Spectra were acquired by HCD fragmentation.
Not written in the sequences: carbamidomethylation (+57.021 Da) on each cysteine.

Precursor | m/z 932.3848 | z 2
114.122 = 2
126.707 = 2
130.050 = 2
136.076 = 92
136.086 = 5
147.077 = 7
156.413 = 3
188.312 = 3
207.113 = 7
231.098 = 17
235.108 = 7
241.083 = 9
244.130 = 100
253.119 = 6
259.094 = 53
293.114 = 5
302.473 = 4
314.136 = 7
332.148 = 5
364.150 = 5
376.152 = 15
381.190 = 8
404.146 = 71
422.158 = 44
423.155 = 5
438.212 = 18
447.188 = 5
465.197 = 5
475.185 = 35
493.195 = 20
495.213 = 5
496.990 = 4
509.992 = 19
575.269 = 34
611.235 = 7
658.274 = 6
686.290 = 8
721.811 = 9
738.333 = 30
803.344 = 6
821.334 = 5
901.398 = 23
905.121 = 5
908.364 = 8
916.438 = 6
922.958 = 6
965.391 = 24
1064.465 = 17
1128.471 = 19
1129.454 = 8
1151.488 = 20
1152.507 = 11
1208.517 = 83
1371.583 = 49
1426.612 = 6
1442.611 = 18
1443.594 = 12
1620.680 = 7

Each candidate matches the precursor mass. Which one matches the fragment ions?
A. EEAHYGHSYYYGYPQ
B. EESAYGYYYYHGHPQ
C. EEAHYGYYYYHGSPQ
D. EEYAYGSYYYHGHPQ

Candidate D, EEYAYGSYYYHGHPQ. Matched ions (b and y): 4 for A, 10 for B, 4 for C and 18 for D.

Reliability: 99%
Fragment ions: {"244.130": "y2", "136.076": "imm Y", "1208.517": "y10", "404.146": "b3-H2O", "259.094": "b2", "1371.583": "y11", "422.158": "b3", "475.185": "b4-H2O", "575.269": "y5", "738.333": "y6", "901.398": "y7", "1151.488": "y9", "493.195": "b4", "1442.611": "y12", "438.212": "y4", "1064.465": "y8", "231.098": "a2", "241.083": "b2-H2O", "721.811": "y12^2", "381.190": "y3", "686.290": "y11^2", "235.108": "internal YA", "147.077": "y1", "207.113": "internal YA-CO", "803.344": "y13^2", "293.114": "internal EY", "495.213": "internal YHGH", "364.150": "internal EYA", "465.197": "a4", "332.148": "internal HGH", "130.050": "y1-NH3"}